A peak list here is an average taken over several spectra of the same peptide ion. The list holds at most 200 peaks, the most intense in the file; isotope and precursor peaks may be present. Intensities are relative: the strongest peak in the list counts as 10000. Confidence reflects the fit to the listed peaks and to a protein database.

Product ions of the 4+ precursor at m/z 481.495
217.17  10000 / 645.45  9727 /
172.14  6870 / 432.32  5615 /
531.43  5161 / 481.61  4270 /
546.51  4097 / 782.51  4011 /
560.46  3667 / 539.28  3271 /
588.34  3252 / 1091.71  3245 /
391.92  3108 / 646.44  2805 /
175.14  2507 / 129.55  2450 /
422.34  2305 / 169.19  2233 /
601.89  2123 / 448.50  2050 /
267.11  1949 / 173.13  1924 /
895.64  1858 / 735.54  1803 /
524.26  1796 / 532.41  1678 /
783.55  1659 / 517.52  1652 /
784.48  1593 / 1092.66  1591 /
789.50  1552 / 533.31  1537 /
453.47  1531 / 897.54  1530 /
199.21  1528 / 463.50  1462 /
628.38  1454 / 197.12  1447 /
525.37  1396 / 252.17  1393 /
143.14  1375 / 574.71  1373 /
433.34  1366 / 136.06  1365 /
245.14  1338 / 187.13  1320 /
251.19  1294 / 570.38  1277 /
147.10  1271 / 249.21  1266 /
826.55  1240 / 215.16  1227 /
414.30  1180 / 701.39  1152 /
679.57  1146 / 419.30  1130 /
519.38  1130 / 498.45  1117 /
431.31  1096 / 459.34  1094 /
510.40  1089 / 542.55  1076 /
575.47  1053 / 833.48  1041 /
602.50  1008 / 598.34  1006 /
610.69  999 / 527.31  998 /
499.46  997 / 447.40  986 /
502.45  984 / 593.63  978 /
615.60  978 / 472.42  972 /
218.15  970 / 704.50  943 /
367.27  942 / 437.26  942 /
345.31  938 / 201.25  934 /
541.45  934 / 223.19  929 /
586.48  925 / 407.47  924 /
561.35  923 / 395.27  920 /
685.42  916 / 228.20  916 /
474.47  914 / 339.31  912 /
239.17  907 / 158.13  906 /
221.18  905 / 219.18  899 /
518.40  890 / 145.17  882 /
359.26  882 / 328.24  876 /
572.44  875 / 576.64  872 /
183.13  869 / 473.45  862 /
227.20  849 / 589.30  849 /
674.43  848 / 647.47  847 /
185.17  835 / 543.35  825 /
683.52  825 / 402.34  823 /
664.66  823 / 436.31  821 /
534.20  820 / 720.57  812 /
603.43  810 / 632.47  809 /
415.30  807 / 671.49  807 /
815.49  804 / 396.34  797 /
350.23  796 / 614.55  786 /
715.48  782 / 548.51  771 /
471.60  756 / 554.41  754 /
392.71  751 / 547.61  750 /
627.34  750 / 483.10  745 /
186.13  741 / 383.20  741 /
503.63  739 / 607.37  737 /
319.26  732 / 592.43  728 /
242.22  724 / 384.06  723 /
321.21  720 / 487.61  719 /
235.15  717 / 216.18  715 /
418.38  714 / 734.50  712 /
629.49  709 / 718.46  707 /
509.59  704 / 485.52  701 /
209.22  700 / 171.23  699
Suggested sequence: MISSM(ox)HEPVLHNVSIGR
Probability correct: 0.90
Also possible: M(ox)ISSMHEPVLHNVSIGR (prob. 0.05)
These differ only in where the modification sits.
Molecular formula: C81H135N25O25S2
Calculated mass: 1921.9502 Da
Bonds covered: 11 of 16
Residues whose order the peaks leave open: M1-I2, H6-E7, P8-V9, I15-G16
What each peak is for the leading candidate:
- 175.14: y1
- 345.31: y3
- 432.32: y4
- 531.43: y5
- 645.45: y6
- 782.51: y7
- 391.92: y7^2+
- 895.64: y8
- 448.50: y8^2+
- 1091.71: y10
- 546.51: y10^2+
- 679.57: y12^2+
- 560.46: y15^3+
- 245.14: b2
- 419.30: b4
- 158.13: y1-NH3
- 215.16: y2-NH3
- 328.24: y3-NH3
- 414.30: y4-H2O
- 627.34: y6-H2O
- 628.38: y6-NH3
- 227.20: b2-H2O
- 217.17: a2
- 433.34: y4 iso1
- 532.41: y5 iso1
- 629.49: y6-NH3 iso1
- 646.44: y6 iso1
- 783.55: y7 iso1
- 1092.66: y10 iso1

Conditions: Sample: Zea mays. Frag. method: HCD. Low-resolution MS/MS; allow 0.5 m/z on fragment masses.